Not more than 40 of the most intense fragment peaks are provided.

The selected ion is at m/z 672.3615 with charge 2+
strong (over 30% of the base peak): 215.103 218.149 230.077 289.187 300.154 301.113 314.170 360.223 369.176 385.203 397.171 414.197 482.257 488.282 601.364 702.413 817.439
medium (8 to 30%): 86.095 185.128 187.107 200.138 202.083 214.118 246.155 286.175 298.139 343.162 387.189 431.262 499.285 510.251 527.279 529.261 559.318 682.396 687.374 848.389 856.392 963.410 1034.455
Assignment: LADNLDTLGAAAAK
Assignment confidence: 0.99
Bonds covered: 11 of 13; Observed mass: 1342.708 Da; Order taken from the database: L1-A2, A13-K14
Fragment matches: immonium L/I (86.095), b2 (185.128), y2-H2O (200.138), internal DN-CO (202.083), internal AAA (214.118), y2 (218.149), internal DN (230.077), y3 (289.187), b3 (300.154), internal ADN (301.113), internal DNL (343.162), y4 (360.223), internal DTLG (387.189), b4-NH3 (397.171), b4 (414.197), y5 (431.262), y6 (488.282), a5 (499.285), b5-NH3 (510.251), b5 (527.279), y7 (601.364), y8 (702.413), y9 (817.439)

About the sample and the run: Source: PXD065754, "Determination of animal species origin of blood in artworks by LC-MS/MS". The sample: extract: tryptic peptide digest. The digest was prepared with trypsin. The mass spectrometer was timsTOF HT.